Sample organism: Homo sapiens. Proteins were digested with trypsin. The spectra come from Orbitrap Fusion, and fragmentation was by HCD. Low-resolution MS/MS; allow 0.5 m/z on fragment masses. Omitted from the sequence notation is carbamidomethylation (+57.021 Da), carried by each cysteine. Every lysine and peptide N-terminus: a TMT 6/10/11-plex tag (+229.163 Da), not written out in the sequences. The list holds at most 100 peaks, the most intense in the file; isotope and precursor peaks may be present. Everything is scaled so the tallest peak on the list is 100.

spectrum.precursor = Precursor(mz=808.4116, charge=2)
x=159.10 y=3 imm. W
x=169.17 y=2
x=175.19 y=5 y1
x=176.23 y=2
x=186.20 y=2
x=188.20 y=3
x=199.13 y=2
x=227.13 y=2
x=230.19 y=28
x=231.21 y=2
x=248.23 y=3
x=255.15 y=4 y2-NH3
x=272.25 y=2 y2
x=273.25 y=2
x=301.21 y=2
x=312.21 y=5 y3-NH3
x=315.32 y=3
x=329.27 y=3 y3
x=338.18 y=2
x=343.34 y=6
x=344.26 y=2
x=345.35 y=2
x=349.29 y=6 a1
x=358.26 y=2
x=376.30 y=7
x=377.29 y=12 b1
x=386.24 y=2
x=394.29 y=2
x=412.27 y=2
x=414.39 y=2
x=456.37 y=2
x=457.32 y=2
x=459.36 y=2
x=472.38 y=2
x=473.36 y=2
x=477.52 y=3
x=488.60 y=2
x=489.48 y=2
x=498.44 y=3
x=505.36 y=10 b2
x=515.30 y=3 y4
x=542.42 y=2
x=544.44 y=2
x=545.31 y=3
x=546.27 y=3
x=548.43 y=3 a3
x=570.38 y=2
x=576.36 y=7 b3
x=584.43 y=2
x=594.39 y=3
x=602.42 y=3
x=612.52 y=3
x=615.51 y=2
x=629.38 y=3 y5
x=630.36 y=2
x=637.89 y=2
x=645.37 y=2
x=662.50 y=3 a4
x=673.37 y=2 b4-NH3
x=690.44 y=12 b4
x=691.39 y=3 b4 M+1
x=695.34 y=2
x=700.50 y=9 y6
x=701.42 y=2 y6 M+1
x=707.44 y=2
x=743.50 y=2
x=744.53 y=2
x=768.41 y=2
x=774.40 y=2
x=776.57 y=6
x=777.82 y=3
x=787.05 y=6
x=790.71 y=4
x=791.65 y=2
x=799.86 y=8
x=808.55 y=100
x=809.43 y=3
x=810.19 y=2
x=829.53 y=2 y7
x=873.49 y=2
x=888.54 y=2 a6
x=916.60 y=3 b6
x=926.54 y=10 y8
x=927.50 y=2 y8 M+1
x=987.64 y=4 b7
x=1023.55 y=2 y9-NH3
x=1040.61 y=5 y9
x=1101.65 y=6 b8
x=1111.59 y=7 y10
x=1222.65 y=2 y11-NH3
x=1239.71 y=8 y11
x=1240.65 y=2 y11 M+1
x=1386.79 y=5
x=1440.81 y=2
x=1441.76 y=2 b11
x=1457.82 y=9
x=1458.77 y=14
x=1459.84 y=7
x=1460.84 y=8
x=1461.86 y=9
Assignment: FQANPEANWGPR - 0.99
Modified residues: only the fixed ones
Chemical formula: C70[13C]4H107N20[15N]O20
Precursor error: -1.2 ppm
Bonds covered: 11 of 11
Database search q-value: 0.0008
Protein match: tRNA (guanine(26)-N(2))-dimethyltransferase (TRMT1, Q9NXH9)
Location: 551-562
Taxon: Homo sapiens
Neutral mass: 1614.809 Da